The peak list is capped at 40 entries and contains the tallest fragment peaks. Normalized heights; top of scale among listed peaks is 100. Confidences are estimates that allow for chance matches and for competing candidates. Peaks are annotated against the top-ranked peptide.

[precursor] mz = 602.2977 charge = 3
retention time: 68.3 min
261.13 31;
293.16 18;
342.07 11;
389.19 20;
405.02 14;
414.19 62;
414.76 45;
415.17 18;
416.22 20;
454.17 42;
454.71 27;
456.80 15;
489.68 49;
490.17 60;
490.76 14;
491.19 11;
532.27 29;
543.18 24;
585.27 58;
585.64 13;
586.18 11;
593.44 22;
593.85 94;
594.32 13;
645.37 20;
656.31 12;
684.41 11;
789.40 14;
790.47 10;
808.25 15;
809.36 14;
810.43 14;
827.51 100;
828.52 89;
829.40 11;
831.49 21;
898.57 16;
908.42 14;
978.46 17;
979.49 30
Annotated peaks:
- 261.13: y2
- 389.19: y3
- 827.51: y7
- 414.19: y7++
- 898.57: y8
- 645.37: b7
- 405.02: b8++
- 454.17: b9++
- 978.46: b10
- 490.17: b10++
- 593.85: b12-H2O++
Peptide matches:
1. TAC[Carbamidomethyl]GTPGYVAPEVLQNK 0.90
Precursor error: -6.2 ppm
Bonds covered: 6 of 16
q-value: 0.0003
Organism: Prymnesium parvum
Neutral mass: 1803.871 Da
Stretches of unproven order: T1-G7, P11-L14, N16-K17

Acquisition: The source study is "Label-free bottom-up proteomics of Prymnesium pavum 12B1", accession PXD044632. The origin of the sample is Prymnesium parvum. Conditions of this sample: strain: 12B1; material: lyophilized cell pellet; extract: tryptic peptides (urea/SDS lysate). The digesting enzyme was trypsin. Instrument: Orbitrap Fusion (fragmentation by CID). MS2 resolution: low (0.5 m/z tolerance).